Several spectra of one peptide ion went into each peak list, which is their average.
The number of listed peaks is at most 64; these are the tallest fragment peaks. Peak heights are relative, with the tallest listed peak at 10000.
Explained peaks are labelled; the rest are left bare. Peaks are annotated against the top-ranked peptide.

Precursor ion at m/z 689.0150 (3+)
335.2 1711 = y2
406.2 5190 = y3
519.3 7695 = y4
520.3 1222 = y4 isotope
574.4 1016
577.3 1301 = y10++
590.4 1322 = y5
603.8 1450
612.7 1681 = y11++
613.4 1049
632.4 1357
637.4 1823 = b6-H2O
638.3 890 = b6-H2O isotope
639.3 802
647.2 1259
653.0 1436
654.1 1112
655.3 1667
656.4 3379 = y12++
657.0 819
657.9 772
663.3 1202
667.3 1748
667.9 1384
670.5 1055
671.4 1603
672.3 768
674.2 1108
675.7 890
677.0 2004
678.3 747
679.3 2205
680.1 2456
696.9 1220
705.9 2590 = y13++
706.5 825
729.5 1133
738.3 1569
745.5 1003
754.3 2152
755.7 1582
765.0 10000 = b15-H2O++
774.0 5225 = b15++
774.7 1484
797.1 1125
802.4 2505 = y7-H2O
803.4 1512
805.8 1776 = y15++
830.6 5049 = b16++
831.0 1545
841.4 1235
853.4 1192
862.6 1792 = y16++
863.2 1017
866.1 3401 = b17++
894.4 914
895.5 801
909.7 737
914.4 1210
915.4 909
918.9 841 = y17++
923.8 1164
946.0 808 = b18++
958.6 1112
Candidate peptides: {"DLIITVVSAM[+15.9949]GEETALAC[+57.0215]R": "almost certain, 99%"}
Mods: oxidation on M10 and carbamidomethylation on C18 | Molecular formula: C86H149N23O31S2 | Calculated monoisotopic mass: 2064.0231 Da | Share of listed intensity explained: 52% | Bond coverage: 12 of 18 | Species: Schizosaccharomyces pombe | Residues the ladder does not order: D1-L2, T5-V6, M10-T14

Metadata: Sample organism: Schizosaccharomyces pombe. How were the ions fragmented? By CID. MS2 resolution: low (0.5 m/z tolerance).